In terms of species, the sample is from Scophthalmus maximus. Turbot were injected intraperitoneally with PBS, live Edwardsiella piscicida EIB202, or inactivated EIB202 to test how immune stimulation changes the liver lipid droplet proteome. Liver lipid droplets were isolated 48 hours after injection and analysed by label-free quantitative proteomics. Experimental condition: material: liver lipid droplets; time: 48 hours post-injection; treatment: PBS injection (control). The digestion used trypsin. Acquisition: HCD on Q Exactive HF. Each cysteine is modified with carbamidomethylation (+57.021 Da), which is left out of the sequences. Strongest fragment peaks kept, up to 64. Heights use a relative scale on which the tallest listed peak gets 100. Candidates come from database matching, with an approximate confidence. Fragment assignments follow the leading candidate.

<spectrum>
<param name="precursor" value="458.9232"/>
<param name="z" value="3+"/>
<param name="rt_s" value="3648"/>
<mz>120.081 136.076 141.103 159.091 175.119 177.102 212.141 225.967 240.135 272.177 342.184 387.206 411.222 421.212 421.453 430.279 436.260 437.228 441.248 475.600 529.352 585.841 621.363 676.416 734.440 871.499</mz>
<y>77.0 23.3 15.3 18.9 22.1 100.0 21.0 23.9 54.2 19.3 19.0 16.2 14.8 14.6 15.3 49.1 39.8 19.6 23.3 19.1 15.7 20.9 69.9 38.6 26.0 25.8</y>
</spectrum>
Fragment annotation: y3 at 411.22, y5 at 621.36, y6 at 734.44, y7 at 871.50, y7^2 at 436.26, y9^2 at 585.84, a2 at 177.10, internal LWH at 437.23, Imm-F at 120.08, Imm-Y at 136.08, Imm-W at 159.09
Candidate: GFLWHIPLTYK
Chance of being right: 98%
Monoisotopic mass: 1373.7496 Da; Precursor mass error: -1.3 ppm; Intensity explained: 54%; Bond coverage: 5 of 10; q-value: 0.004; Neutral mass: 1373.748 Da; Order taken from the database: G1-F2, L3-W4, P7-L8, T9-K11